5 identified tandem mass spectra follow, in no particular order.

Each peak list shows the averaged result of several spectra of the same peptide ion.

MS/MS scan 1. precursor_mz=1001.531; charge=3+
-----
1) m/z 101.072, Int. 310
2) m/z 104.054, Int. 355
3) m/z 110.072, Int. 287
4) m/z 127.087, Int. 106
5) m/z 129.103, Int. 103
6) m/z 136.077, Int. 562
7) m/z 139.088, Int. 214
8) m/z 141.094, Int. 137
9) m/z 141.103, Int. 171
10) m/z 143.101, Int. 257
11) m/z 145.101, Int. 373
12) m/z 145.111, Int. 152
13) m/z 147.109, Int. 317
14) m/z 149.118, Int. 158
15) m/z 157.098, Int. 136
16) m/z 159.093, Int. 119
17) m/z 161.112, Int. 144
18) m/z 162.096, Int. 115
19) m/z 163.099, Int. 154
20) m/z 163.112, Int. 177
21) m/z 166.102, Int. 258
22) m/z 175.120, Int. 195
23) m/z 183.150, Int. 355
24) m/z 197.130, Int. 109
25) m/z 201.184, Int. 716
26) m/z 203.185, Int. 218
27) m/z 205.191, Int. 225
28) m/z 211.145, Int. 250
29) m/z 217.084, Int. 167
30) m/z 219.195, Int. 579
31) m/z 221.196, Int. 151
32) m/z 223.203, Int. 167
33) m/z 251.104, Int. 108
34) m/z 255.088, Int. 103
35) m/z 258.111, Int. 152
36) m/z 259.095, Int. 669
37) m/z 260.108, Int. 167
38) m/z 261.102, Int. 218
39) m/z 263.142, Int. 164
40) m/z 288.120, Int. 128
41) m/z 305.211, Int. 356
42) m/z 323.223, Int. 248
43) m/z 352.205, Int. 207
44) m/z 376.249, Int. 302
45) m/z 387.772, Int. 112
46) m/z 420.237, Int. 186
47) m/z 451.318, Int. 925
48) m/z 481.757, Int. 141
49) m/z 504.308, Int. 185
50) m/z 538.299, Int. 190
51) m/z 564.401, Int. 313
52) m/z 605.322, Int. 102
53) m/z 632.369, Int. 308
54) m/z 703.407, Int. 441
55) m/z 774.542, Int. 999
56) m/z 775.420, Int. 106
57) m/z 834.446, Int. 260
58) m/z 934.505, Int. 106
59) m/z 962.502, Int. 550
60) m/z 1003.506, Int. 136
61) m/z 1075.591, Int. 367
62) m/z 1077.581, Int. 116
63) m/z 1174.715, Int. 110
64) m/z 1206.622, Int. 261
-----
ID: [iTRAQ8plex]-AQQAMQLMQESN[Deamidated]YTDALPLLK[iTRAQ8plex]
Reliability: confident
Theoretical neutral mass: 3001.5714 Da
From protein: Chaperedoxin (cnoX, P77395)
Organism: Escherichia coli
Annotated peaks:
mz,ion
774.542,y4
451.318,y1
136.077,Imm-Y
962.502,b6
703.407,b4
1075.591,b7
305.211,cleaved tag
104.054,Imm-M
564.401,y2
101.072,Imm-Q
632.369,b3
376.249,b1
1206.622,b8
834.446,b5
504.308,b2
288.120,int TDA
387.772,y4++
1174.715,y8
934.505,a6

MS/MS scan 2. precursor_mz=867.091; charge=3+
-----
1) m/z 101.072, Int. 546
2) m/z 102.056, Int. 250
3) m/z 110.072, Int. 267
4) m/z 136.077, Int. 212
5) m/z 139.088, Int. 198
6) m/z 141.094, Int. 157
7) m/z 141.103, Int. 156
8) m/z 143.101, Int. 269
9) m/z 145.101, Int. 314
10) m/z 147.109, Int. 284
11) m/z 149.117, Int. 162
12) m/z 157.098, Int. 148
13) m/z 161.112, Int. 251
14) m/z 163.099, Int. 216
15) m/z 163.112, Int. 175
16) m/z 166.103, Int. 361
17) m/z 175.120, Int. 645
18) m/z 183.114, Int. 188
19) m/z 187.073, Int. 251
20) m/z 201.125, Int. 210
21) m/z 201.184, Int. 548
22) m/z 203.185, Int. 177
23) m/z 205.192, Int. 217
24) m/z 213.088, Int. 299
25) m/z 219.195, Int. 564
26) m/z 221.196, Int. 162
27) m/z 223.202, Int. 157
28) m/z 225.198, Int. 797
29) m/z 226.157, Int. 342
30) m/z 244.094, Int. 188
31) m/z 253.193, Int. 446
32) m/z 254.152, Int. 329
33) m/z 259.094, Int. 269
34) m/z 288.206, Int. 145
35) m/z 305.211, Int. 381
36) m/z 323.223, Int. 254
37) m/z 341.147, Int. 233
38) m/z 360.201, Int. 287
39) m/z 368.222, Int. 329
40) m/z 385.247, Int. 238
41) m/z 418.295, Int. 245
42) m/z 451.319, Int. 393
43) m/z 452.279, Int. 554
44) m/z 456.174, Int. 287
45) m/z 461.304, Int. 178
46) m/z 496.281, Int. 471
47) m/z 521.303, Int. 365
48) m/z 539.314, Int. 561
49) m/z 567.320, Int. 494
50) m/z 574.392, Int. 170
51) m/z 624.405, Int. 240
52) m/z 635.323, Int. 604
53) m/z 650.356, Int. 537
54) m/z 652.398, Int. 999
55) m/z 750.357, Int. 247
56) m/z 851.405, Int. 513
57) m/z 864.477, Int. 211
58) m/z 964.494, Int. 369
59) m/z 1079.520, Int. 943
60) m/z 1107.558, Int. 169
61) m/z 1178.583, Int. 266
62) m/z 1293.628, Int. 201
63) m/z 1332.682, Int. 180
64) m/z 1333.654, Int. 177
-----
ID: [iTRAQ8plex]-FSLPDQDGEQVN[Deamidated]LTDFQGQR
Reliability: confident
Theoretical neutral mass: 2598.2505 Da
From protein: Peroxiredoxin Bcp (bcp, P0AE52)
Organism: Escherichia coli
Annotated peaks:
mz,ion
652.398,b3
1079.520,y9
175.120,y1
635.323,y5
539.314,b2
452.279,b1
101.072,Imm-Q
851.405,y7
305.211,cleaved tag
964.494,y8
521.303,b2-H2O
360.201,y3
456.174,int PDQD
1178.583,y10
102.056,Imm-E
750.357,y6
624.405,a3
341.147,int PDQ
864.477,b5
1293.628,b9
1107.558,b7

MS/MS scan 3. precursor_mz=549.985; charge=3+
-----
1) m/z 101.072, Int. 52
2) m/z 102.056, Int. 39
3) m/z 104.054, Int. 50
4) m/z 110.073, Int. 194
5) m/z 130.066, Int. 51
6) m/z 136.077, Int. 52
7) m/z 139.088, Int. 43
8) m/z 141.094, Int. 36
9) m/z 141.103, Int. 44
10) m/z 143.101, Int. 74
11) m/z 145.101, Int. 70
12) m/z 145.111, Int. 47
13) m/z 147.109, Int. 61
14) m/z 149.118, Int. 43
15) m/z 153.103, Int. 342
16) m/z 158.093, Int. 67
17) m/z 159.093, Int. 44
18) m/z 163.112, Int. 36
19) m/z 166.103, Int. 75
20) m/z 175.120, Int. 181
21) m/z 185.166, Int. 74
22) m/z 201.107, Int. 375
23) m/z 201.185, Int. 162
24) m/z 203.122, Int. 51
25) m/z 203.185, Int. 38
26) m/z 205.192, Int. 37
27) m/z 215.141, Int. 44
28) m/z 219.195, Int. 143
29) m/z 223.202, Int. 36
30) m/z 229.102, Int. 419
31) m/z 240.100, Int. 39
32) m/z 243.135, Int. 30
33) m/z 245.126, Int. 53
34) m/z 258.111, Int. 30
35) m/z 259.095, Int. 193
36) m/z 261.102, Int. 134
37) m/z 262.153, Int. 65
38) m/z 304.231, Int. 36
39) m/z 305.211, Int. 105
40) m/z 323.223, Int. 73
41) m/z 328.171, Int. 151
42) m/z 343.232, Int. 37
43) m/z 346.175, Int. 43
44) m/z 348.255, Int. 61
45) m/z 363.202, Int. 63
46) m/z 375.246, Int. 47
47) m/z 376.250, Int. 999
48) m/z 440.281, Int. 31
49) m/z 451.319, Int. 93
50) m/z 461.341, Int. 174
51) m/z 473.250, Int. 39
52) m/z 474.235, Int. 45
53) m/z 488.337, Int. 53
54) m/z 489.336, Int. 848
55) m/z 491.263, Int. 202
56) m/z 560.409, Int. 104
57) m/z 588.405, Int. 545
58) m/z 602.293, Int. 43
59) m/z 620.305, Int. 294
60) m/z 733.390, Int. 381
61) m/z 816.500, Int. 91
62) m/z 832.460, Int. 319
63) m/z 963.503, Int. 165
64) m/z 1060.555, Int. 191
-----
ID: [iTRAQ8plex]-ALVPMVIEQTSR
Reliability: confident
Theoretical neutral mass: 1646.9332 Da
From protein: ATP-dependent Clp protease proteolytic subunit (clpP, P0A6G7)
Organism: Escherichia coli
Annotated peaks:
mz,ion
376.250,b1
489.336,b2
588.405,b3
229.102,int PM
733.390,y6
201.107,int PM-CO
832.460,y7
620.305,y5
491.263,y4
1060.555,y9
175.120,y1
461.341,a2
963.503,y8
328.171,int VPM
305.211,cleaved tag
560.409,a3
816.500,b5
158.093,y1-NH3
262.153,y2
363.202,y3
348.255,a1
245.126,y2-NH3
101.072,Imm-Q
104.054,Imm-M
474.235,y4-NH3
215.141,int IE-CO
602.293,y5-H2O
346.175,y3-NH3
102.056,Imm-E
240.100,int EQ-H2O
473.250,y4-H2O
243.135,int IE
258.111,int EQ

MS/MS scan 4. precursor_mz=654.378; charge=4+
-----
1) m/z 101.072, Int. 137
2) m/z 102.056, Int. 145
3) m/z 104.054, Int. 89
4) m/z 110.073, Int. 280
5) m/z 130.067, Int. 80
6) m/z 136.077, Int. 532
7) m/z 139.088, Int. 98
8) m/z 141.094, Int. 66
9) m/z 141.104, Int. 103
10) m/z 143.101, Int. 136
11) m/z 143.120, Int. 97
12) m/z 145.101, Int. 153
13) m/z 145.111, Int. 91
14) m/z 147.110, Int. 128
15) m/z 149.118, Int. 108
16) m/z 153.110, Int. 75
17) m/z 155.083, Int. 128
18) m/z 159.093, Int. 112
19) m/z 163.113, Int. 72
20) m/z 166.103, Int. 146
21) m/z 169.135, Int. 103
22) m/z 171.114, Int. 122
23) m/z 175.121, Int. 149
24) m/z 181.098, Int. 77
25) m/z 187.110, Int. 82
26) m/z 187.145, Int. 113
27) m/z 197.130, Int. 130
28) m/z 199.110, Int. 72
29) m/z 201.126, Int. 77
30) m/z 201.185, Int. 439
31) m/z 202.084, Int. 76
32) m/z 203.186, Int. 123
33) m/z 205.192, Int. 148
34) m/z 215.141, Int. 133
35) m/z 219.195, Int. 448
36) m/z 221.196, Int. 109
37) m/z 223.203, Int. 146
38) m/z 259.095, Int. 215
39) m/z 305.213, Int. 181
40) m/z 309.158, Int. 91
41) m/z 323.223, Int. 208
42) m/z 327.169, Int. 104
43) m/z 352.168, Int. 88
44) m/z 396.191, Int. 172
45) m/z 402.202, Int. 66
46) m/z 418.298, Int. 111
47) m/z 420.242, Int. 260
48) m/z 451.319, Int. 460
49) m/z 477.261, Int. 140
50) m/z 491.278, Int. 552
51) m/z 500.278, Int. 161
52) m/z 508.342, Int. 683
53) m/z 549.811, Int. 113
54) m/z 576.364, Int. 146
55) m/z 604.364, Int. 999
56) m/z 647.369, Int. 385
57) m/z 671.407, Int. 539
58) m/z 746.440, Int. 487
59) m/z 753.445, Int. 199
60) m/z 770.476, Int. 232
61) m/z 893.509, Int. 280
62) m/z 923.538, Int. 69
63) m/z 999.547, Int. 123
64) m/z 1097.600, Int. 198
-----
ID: [iTRAQ8plex]-DAIPTQSVLTITSNVVYGK[iTRAQ8plex]
Reliability: probable
Theoretical neutral mass: 2613.4839 Da
From protein: Formate acetyltransferase 1 (pflB, P09373)
Organism: Escherichia coli
Annotated peaks:
mz,ion
604.364,b3
508.342,y2
491.278,b2
671.407,y3
136.077,Imm-Y
451.319,y1
420.242,b1
770.476,y4
753.445,y4-NH3
305.213,cleaved tag
576.364,a3
101.072,Imm-Q
999.547,b7-H2O
327.169,int PTQ
309.158,int PTQ-H2O
402.202,int TSNV

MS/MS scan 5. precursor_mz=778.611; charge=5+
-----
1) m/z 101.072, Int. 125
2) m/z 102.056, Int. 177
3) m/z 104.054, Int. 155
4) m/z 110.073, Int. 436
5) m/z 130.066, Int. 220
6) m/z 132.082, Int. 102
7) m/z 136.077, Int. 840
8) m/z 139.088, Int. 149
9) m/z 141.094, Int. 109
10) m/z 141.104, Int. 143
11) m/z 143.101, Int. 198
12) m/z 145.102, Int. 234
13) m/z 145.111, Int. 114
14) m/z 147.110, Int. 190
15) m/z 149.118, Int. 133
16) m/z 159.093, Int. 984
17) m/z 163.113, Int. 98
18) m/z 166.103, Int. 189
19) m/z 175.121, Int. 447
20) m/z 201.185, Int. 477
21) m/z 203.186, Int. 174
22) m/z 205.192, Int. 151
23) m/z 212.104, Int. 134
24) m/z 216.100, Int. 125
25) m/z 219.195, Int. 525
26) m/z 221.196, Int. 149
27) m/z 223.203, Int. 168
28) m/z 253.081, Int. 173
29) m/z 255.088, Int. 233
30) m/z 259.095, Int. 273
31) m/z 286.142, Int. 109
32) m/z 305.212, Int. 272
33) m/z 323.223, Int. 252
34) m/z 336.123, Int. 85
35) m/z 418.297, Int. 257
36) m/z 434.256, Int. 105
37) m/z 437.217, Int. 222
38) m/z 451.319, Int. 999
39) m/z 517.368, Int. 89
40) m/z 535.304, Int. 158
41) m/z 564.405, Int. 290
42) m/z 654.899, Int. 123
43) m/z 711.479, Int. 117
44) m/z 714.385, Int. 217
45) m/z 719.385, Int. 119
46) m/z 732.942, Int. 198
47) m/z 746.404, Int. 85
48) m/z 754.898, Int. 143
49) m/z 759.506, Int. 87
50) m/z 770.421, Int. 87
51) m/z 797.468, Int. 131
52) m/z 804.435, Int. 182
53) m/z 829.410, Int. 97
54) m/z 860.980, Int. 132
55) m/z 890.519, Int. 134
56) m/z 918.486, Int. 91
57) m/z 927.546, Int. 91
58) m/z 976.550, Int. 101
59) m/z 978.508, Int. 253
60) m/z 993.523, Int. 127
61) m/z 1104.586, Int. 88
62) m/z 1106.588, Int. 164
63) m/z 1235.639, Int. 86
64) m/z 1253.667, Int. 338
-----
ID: [iTRAQ8plex]-ETPNATWPVHAVITNSTYDGLLYNTDFIK[iTRAQ8plex]
Reliability: probable
Theoretical neutral mass: 3888.0195 Da
From protein: Inducible lysine decarboxylase (cadA, P0A9H3)
Organism: Escherichia coli
Annotated peaks:
mz,ion
451.319,y1
159.093,Imm-W
136.077,Imm-Y
110.073,Imm-H
564.405,y2
305.212,cleaved tag
804.435,b12++
102.056,Imm-E
535.304,b2
754.898,b11++
860.980,b13++
719.385,b10++
711.479,y3
286.142,int DGL
434.256,b1
918.486,b6
927.546,y5
1104.586,b7
746.404,b4
336.123,int YDG

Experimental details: Origin (species): Escherichia coli. Tandem mass spectra were obtained by HCD.